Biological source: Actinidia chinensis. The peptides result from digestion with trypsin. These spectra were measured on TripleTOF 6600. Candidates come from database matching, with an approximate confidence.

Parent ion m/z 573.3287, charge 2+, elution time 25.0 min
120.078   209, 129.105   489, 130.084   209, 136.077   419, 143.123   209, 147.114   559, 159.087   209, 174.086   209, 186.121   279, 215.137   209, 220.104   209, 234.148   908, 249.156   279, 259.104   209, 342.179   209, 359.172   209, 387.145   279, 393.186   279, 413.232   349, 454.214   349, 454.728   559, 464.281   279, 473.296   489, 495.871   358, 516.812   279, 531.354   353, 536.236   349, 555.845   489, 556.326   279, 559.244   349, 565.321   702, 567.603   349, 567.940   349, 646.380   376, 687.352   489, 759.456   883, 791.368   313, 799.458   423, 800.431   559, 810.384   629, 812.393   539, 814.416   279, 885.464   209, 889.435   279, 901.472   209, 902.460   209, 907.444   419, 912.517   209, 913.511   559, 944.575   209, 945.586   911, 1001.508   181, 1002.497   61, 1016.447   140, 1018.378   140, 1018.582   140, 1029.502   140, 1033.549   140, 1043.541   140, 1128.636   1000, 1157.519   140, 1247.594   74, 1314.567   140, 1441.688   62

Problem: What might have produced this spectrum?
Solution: {"NSGKLDALLSK": 0.99}

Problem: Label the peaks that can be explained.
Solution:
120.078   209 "?", 129.105   489 "?", 130.084   209 "y1-NH3+", 136.077   419 "?", 143.123   209 "?", 147.114   559 "y1+", 159.087   209 "?", 174.086   209 "a2+", 186.121   279 "?", 215.137   209 "?", 220.104   209 "?", 234.148   908 "y2+", 249.156   279 "?", 259.104   209 "b3+", 342.179   209 "?", 359.172   209 "?", 387.145   279 "?", 393.186   279 "?", 413.232   349 "?", 454.214   349 "?", 454.728   559 "?", 464.281   279 "y9-NH3++", 473.296   489 "?", 495.871   358 "?", 516.812   279 "?", 531.354   353 "y5+", 536.236   349 "?", 555.845   489 "?", 556.326   279 "?", 559.244   349 "?", 565.321   702 "?", 567.603   349 "?", 567.940   349 "?", 646.380   376 "y6+", 687.352   489 "?", 759.456   883 "y7+", 791.368   313 "?", 799.458   423 "?", 800.431   559 "?", 810.384   629 "?", 812.393   539 "?", 814.416   279 "?", 885.464   209 "?", 889.435   279 "?", 901.472   209 "?", 902.460   209 "?", 907.444   419 "?", 912.517   209 "b9+", 913.511   559 "?", 944.575   209 "y9+", 945.586   911 "?", 1001.508   181 "?", 1002.497   61 "?", 1016.447   140 "?", 1018.378   140 "?", 1018.582   140 "?", 1029.502   140 "?", 1033.549   140 "?", 1043.541   140 "?", 1128.636   1000 "?", 1157.519   140 "?", 1247.594   74 "?", 1314.567   140 "?", 1441.688   62 "?"

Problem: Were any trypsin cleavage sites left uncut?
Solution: Yes, 1; the enzyme did not cut after K4.

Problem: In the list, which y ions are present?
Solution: y1, y2, y5, y6, y7 and y9.

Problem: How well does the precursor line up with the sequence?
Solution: That is an error of -2.0 ppm, since the calculated m/z is 573.3299.